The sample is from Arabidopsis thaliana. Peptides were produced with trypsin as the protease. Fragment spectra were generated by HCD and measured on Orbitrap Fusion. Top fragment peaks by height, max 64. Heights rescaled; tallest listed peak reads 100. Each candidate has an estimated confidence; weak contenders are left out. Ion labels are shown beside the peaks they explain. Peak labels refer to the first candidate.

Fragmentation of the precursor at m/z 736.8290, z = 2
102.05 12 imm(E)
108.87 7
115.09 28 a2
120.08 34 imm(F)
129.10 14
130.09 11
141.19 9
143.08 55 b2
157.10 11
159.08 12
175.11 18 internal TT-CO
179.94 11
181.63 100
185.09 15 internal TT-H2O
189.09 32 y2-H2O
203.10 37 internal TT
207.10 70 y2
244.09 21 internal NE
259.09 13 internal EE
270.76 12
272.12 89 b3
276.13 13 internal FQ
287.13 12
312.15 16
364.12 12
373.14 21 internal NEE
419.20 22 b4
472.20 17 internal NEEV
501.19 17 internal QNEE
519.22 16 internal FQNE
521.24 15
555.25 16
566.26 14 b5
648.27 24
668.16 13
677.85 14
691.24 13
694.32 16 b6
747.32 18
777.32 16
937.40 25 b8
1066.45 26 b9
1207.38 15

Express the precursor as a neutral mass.
That works out to 1471.643 Da: (m/z − 1.00728) × 2.

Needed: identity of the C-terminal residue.
It is serine (S).

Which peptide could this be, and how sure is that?
AAEFFQNEEVTTS [secure]